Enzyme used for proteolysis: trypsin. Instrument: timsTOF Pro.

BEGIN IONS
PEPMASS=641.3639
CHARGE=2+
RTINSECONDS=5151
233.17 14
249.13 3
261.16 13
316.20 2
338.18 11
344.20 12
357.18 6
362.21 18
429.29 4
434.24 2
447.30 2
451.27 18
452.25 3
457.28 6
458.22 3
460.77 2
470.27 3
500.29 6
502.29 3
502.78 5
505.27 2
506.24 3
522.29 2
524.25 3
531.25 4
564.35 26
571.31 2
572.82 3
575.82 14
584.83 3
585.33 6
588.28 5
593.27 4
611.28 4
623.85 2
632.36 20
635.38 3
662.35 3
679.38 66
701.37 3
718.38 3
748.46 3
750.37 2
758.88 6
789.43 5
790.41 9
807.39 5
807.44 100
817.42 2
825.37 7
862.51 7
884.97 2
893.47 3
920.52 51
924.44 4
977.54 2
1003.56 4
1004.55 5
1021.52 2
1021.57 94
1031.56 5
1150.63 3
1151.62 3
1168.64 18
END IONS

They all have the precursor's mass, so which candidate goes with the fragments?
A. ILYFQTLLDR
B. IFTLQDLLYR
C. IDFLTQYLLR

B - IFTLQDLLYR. Matches among the b and y ions: 2 for A, 13 for B and 4 for C.

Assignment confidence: 99%
Peaks accounted for: 807.44 -> y6 | 1021.57 -> y8 | 679.38 -> y5 | 920.52 -> y7 | 564.35 -> y4 | 632.36 -> parent-H2O^2 | 1168.64 -> y9 | 362.21 -> b3 | 451.27 -> y3 | 575.82 -> y9-H2O^2 | 233.17 -> a2 | 261.16 -> b2 | 344.20 -> b3-H2O | 338.18 -> y2 | 790.41 -> y6-NH3 | 357.18 -> internal LQD | 457.28 -> b4-H2O | 789.43 -> y6-H2O | 1004.55 -> y8-NH3 | 502.78 -> y8-NH3^2 | 1003.56 -> y8-H2O | 458.22 -> internal TLQD | 1151.62 -> y9-NH3 | 1150.63 -> y9-H2O | 718.38 -> b6 | 584.83 -> y9^2 | 662.35 -> y5-NH3 | 502.29 -> y8-H2O^2 | 452.25 -> y7-NH3^2 | 249.13 -> internal FT | 460.77 -> y7^2 | 434.24 -> y3-NH3 | 505.27 -> internal DLLY